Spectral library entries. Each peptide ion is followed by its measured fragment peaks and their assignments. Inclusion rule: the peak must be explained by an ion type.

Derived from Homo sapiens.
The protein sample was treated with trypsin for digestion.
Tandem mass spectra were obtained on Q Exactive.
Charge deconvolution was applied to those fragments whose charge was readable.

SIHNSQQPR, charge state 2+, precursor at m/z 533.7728
173.128/24 [a2]
175.118/4 [y1]
252.110/6 [internal HN]
272.172/9 [y2]
320.172/9 [b3-H2O]
338.181/12 [b3]
525.265/8 [precursor-NH3(2+)]
528.292/6 [y4]
615.320/23 [y5]
729.363/57 [y6]
866.421/100 [y7]
1066.543/54 [precursor]
P(correct): 99%

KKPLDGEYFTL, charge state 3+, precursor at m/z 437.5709
215.139/17 [y2-H2O]
233.148/38 [y2]
240.172/4 [b2-NH3]
257.196/7 [b2]
326.171/20 [internal PLD]
362.207/13 [y3-H2O]
383.194/5 [internal PLDG]
384.716/7 [b7(2+)]
465.159/5 [internal DGEY]
512.235/24 [internal PLDGE]
539.783/13 [b9(2+)]
582.360/6 [b5]
675.293/11 [internal PLDGEY]
768.423/40 [b7]
903.492/28 [a8]
931.486/100 [b8]
1050.558/13 [a9]
1078.560/15 [b9]
P(correct): 99%

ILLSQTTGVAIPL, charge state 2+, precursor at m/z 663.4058
199.181/4 [a2]
201.121/1 [internal LS]
211.143/1 [y2-H2O]
227.174/5 [b2]
229.154/100 [y2]
329.180/1 [internal LSQ]
442.267/2 [internal LLSQ]
656.390/2 [b6]
796.451/2 [b8-H2O]
814.477/2 [b8]
895.524/4 [b9-H2O]
913.537/2 [b9]
956.576/2 [a10]
966.566/4 [b10-H2O]
984.571/9 [b10]
P(correct): 99%

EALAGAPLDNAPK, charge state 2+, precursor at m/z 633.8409
147.112/7 [y1]
157.133/11 [internal AL-CO]
173.091/12 [a2]
183.075/8 [b2-H2O]
185.128/9 [internal AL]
200.102/5 [internal AGA]
201.086/36 [b2]
201.122/8 [internal LD-CO]
226.154/2 [y2-H2O]
229.117/8 [internal LD]
242.149/7 [internal LAG]
244.165/10 [y2]
296.159/20 [b3-H2O]
313.186/4 [internal ALAG]
314.170/19 [b3]
315.203/3 [y3]
326.169/6 [internal PLD]
339.202/5 [internal GAPL]
367.198/8 [b4-H2O]
385.205/3 [b4]
424.219/16 [b5-H2O]
429.245/6 [y4]
440.214/5 [internal PLDN]
468.249/3 [y10-H2O(2+)]
511.249/16 [internal PLDNA]
737.379/4 [y7-NH3]
754.406/100 [y7]
825.441/12 [y8]
882.464/72 [y9]
953.501/54 [y10]
1066.583/6 [y11]
P(correct): 99%